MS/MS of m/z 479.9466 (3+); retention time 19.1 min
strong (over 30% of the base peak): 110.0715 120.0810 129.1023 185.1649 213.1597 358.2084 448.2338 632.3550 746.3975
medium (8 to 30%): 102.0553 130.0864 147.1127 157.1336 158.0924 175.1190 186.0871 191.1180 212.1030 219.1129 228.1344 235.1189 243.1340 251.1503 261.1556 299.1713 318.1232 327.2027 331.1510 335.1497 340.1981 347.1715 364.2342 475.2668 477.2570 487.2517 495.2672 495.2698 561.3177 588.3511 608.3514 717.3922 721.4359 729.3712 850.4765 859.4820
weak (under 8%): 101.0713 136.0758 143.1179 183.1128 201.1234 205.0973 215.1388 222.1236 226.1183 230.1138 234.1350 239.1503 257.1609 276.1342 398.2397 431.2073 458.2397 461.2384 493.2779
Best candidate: KQFALEILHPNK 99%
Mods: none
Molecular formula: C67H108N18O17
Calculated monoisotopic mass: 1436.8140 Da
Error: +2.8 ppm
Share of listed intensity explained: 43%
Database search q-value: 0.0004
Protein: 40S ribosomal protein S24 (PF3D7_0519400, Q8I3R6)
Taxon: Plasmodium falciparum
Observed mass: 1436.818 Da
Identified fragments: imm Q 101.0713, imm E 102.0553, imm H 110.0715, b2-H2O^2 120.0810, y1-H2O 129.1023, y1-NH3 130.0864, y1 147.1127, b2-H2O 239.1503, b2 257.1609, y2 261.1556, y3-H2O 340.1981, internal-QFA 347.1715, y3 358.2084, internal-ILH 364.2342, b4-NH3 458.2397, internal-FALE 461.2384, b4 475.2668, y4-H2O 477.2570, internal-EILH 493.2779, y4 495.2672, b5 588.3511, y5 608.3514, b6 717.3922, y6 721.4359, y7 850.4765

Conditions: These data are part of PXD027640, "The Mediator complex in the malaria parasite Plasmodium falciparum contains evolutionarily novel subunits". Material from Plasmodium falciparum 3D7 was analysed. Digest: trypsin. Measurements were performed with Q Exactive as the instrument.